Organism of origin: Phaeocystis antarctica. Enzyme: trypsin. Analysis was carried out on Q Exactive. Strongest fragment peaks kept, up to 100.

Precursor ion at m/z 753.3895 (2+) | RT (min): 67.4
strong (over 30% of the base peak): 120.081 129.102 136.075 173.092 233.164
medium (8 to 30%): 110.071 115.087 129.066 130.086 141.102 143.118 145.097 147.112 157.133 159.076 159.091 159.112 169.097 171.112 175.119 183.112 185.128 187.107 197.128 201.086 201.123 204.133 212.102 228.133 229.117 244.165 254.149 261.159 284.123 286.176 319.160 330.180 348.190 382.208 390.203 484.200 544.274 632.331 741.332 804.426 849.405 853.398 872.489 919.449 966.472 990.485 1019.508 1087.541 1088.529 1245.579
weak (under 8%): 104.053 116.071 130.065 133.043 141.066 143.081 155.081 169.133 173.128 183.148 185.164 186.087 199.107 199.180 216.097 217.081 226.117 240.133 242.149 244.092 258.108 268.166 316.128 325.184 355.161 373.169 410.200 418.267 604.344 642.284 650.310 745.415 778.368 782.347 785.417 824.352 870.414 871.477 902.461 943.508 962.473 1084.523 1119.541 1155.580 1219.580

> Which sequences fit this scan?
  FLSAPADAEWATVK | highly likely, 90%

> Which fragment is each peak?
mz,ion
120.081,F immonium
129.102,y1-H2O+
130.086,y1-NH3+
147.112,y1+
159.091,W immonium
233.164,a2+
240.133,APA internal
258.108,ADA internal
261.159,b2+
284.123,PAD internal
330.180,b3-H2O+
348.190,b3+
355.161,APAD internal
418.267,y4+
484.200,PADAE internal
544.274,y10++
604.344,y5+
804.426,y7+
919.449,y8+
990.485,y9+
1087.541,y10+